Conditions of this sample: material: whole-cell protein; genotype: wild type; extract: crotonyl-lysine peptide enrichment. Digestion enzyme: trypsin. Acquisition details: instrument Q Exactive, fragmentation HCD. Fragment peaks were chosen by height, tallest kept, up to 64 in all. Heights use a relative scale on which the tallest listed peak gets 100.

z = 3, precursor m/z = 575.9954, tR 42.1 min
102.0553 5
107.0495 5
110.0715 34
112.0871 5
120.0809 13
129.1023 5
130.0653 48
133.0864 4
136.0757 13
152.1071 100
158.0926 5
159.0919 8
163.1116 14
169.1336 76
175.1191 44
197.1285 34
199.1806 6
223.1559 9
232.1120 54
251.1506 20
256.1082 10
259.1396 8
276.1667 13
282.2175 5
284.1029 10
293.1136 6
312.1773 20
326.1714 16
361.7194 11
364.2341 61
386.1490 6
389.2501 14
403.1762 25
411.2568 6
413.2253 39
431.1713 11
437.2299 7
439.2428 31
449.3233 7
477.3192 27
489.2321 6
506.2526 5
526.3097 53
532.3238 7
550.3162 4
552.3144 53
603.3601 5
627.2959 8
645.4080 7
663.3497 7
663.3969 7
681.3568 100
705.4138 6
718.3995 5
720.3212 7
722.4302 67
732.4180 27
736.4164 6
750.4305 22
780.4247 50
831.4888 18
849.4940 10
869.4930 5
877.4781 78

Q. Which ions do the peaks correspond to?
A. y1 +R (175.12), y2 +T (276.17), y3 +L (389.25), y4 +Y (552.31), y5 +E (681.36), y6 +V (780.42), y7 +P (877.48), y7 2+ (439.24), b3 +LIH (364.23), b4 +I (477.32), b5 +W (663.40), b6 +S (750.43), b7 +V (849.49), y1-NH3 (158.09), y2-NH3 (259.14), y5-H2O (663.35), b6-H2O (732.42), b7-H2O (831.49), a2 (199.18), a4 (449.32), a6 (722.43), internal VP-CO (169.13), internal VP (197.13), internal IH-CO (223.16), internal IH (251.15), internal EY (293.11), internal PVE (326.17), internal HIW (437.23), internal PVEY (489.23), internal IHIW (550.32), Imm-E (102.06), Imm-H (110.07), Imm-R-NH3 (112.09), Imm-Y (136.08), Imm-W (159.09)

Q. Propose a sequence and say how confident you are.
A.
  LIHIWSVPVEYLTR (confidence 99%)

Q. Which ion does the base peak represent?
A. The annotation at m/z 681.3568 is y5, which stands for the last 5 residues (EYLTR), charge 1+.

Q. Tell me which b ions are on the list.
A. b3, b4, b5, b6 and b7.

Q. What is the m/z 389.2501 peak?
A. m/z 389.2501 represents y3, namely the last 3 residues (LTR), charge 1+.